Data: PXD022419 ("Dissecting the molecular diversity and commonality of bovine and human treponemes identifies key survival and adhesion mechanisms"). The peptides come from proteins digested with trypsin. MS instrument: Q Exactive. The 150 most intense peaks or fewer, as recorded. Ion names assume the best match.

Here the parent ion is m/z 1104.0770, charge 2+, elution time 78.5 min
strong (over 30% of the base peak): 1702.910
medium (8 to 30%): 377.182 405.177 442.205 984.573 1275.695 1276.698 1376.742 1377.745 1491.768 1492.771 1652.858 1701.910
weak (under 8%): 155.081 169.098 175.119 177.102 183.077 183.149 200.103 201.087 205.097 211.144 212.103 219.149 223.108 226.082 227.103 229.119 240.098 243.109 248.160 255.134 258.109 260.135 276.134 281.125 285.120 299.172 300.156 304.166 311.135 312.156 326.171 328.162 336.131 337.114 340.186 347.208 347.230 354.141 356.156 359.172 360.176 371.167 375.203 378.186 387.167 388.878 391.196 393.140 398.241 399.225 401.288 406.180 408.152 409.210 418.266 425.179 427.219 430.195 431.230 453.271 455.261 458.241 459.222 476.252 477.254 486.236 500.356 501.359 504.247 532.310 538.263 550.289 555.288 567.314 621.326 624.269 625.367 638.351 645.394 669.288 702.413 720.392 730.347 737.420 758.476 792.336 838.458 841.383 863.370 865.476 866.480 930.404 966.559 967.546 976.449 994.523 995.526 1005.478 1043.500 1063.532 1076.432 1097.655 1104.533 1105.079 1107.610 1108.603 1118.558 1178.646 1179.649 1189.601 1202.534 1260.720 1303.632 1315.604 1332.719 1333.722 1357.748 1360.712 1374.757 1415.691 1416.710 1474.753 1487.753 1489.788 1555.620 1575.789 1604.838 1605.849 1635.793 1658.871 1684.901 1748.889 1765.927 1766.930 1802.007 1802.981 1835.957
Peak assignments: y2 = 248.160, y3 = 347.230, y4 = 418.266, y5 = 532.310, y6 = 645.394, y7 = 758.476, y9 = 984.573, y10 = 1097.655, y11 = 1260.720, y12 = 1374.757, y13 = 1489.788, y14 = 1652.858, y15 = 1765.927, b2 = 243.109, b3 = 371.167, b4 = 442.205, b5 = 555.288, y9-H2O = 966.559, y9-NH3 = 967.546, y12-NH3 = 1357.748, b2-NH3 = 226.082, b3-NH3 = 354.141, b4-NH3 = 425.179, b5-NH3 = 538.263, b8-NH3 = 930.404, internal LNA = 299.172, internal QQA = 328.162, internal LPE = 340.186, internal NYL = 391.196, internal YDN = 393.140, internal LNAV = 398.241, internal LPEI = 453.271, internal QAIY = 476.252, internal PEILN = 567.314, internal PEILNA = 638.351, internal QAIY iso1 = 477.254, y15 iso1 = 1766.930
Best hit: NQQAIYDNYLPEILNAVTK [99%]
Modified residues: none | Bonds covered: 15 of 18 | Source protein: ABC transporter, solute-binding protein (FUT82_04000, A0A0B7GWG8) | Residues: 116-134 | Precursor neutral mass: 2206.139 Da
Another precursor seems to contribute: EAGFVPIDTPALEYSDVLLR (2+, m/z 1103.08): y1 = 175.119, b2 = 201.087, b3 = 258.109, y3 = 401.288, b4 = 405.177, y4 = 500.356, b5 = 504.247, y6 = 702.413, y7 = 865.476, y8 = 994.523, y9 = 1107.610, y10 = 1178.646, y11 = 1275.695, y12 = 1376.742, y13 = 1491.768, y15 = 1701.910